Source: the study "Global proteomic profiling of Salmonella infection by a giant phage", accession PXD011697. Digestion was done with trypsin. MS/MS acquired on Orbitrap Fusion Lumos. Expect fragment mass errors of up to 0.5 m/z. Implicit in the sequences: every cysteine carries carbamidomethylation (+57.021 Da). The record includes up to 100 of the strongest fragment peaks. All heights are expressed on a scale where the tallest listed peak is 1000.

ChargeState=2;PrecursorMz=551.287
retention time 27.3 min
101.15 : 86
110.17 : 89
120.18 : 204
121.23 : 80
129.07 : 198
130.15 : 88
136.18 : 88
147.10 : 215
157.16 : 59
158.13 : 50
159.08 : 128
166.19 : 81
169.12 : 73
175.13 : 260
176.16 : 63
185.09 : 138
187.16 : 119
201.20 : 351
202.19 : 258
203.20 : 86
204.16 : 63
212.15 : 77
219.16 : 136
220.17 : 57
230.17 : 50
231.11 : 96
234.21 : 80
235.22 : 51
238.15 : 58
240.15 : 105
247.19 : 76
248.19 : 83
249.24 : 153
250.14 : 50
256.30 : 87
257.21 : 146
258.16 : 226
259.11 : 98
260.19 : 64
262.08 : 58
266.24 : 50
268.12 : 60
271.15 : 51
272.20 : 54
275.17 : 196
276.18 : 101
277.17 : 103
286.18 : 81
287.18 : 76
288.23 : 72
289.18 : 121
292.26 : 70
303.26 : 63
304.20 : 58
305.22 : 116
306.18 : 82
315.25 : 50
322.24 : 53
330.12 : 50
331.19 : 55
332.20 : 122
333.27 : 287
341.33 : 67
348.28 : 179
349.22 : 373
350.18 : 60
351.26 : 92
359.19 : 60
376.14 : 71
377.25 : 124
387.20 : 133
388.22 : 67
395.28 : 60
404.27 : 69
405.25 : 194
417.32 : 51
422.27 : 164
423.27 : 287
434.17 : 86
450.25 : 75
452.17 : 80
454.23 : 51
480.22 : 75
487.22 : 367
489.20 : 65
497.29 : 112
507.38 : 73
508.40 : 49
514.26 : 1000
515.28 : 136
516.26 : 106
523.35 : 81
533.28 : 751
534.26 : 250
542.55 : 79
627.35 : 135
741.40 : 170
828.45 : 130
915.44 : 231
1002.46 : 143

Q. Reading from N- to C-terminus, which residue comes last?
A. Arginine, symbol R.

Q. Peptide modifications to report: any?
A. No, there is none to report.

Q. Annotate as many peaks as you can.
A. y1 175.13, y2 303.26, y3 417.32, y4 514.26, y5 627.35, y6 741.40, y7 828.45, y8 915.44, y9 1002.46, b2 187.16, y1-18 157.16, y2-17 286.18, b2-18 169.12, a2 159.08, y4 isotope 515.28

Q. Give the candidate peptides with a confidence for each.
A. VSSSNIPNQR [secure]

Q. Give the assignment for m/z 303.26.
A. The peak at m/z 303.26 comes from y2, that is, the last 2 residues (QR), charge 1+.

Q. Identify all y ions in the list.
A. y1, y2, y3, y4, y5, y6, y7, y8 and y9.

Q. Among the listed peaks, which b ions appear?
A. b2.